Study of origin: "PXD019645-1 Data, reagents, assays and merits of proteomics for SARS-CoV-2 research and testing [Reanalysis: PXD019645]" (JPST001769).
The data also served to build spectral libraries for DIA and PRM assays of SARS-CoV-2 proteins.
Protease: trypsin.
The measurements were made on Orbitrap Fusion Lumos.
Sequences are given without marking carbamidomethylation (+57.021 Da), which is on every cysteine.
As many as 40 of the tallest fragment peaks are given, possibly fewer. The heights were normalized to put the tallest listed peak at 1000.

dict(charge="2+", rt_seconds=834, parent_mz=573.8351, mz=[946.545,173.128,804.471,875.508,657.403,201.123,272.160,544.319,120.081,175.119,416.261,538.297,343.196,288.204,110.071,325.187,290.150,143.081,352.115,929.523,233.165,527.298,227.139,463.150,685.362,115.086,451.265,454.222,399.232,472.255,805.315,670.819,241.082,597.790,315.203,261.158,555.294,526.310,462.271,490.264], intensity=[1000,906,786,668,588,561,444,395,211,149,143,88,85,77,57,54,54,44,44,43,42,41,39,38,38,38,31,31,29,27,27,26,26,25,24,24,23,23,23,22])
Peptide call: SLAAFLQQLR
How sure: almost certain, 99%
Formula: C52H87N15O14
Calculated mass: 1145.6557 Da
Precursor error: -0.0 ppm
Backbone bonds with an ion: 8 of 9
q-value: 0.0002
Interpreted peaks: [(175.119, "y1"), (288.204, "y2"), (416.261, "y3"), (544.319, "y4"), (657.403, "y5"), (804.471, "y6"), (875.508, "y7"), (946.545, "y8"), (201.123, "b2"), (272.160, "b3"), (343.196, "b4"), (490.264, "b5"), (399.232, "y3-NH3"), (526.310, "y4-H2O"), (527.298, "y4-NH3"), (929.523, "y8-NH3"), (325.187, "b4-H2O"), (472.255, "b5-H2O"), (173.128, "a2"), (315.203, "a4"), (462.271, "a5"), (115.086, "internal AA-CO"), (143.081, "internal AA"), (233.165, "internal FL-CO"), (261.158, "internal FL"), (290.150, "internal AAF"), (120.081, "imm(F)")]